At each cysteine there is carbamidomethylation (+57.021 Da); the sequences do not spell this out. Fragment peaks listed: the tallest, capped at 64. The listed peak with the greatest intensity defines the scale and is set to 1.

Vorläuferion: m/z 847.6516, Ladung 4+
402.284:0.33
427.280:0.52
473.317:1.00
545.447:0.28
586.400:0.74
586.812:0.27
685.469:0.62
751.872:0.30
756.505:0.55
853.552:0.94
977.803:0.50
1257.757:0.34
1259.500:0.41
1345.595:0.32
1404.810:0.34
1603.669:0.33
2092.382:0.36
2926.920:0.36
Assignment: [Gln->pyro-Glu]-QFAQEAMYMERYAEHDFDTTSPAVLAVKR (strong, 90%)
Modifications: cyclisation to pyroglutamate on the N-terminus; Precursor mass error: +2.2 ppm; Share of listed intensity explained: 60%; Bonds covered: 6 of 28; Observed mass: 3386.577 Da; Stretches of unproven order: Q1-S21, V27-R29
Marked peaks:
402.284:0.33 "y3"
427.280:0.52 "y8^2"
473.317:1.00 "y4"
545.447:0.28 "none"
586.400:0.74 "y5"
586.812:0.27 "none"
685.469:0.62 "y6"
751.872:0.30 "none"
756.505:0.55 "y7"
853.552:0.94 "y8"
977.803:0.50 "none"
1257.757:0.34 "none"
1259.500:0.41 "b21-NH3^2"
1345.595:0.32 "none"
1404.810:0.34 "none"
1603.669:0.33 "none"
2092.382:0.36 "none"
2926.920:0.36 "none"

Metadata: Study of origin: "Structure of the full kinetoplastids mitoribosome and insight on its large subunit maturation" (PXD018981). Species in the dataset: Leishmania tarentolae and Trypanosoma cruzi cruzi. Proteolysis: trypsin. Spectra were acquired on Q Exactive.